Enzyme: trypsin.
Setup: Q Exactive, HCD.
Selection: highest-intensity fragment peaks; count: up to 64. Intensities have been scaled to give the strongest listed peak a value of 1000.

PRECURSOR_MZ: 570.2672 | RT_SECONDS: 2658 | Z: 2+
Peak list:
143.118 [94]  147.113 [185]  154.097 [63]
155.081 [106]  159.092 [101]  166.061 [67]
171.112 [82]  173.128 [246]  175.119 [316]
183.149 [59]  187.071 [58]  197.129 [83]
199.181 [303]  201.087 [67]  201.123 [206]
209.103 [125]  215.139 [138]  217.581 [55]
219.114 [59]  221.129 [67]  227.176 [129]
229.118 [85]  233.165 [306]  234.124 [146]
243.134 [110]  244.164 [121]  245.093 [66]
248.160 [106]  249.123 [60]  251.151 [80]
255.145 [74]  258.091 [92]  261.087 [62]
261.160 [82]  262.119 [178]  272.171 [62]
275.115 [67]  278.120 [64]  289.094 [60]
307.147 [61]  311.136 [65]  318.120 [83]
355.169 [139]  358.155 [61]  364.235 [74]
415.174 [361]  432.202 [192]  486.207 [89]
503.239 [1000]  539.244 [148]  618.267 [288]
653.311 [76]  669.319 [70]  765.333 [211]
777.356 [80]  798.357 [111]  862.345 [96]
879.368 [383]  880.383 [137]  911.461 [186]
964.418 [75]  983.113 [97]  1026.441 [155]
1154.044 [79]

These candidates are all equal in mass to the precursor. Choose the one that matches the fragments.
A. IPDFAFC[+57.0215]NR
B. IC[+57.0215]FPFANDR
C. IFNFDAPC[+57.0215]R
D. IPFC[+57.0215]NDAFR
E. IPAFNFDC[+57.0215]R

Chosen: C (IFNFDAPC[+57.0215]R). For the b and y ions, the match counts are 2 for A, 2 for B, 8 for C, 2 for D and 2 for E.

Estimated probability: 0.99
Interpreted peaks: 175.119: y1+ +R; 432.202: y3+ +PC[+57.0215]; 503.239: y4+ +A; 618.267: y5+ +D; 765.333: y6+ +F; 879.368: y7+ +N; 1026.441: y8+ +F; 261.160: b2+ +IF; 318.120: y2-NH3+; 415.174: y3-NH3+; 486.207: y4-NH3+; 862.345: y7-NH3+; 233.165: a2+; 187.071: int(DA); 234.124: int(FN-CO); 258.091: int(PC[+57.0215]); 262.119: int(FN)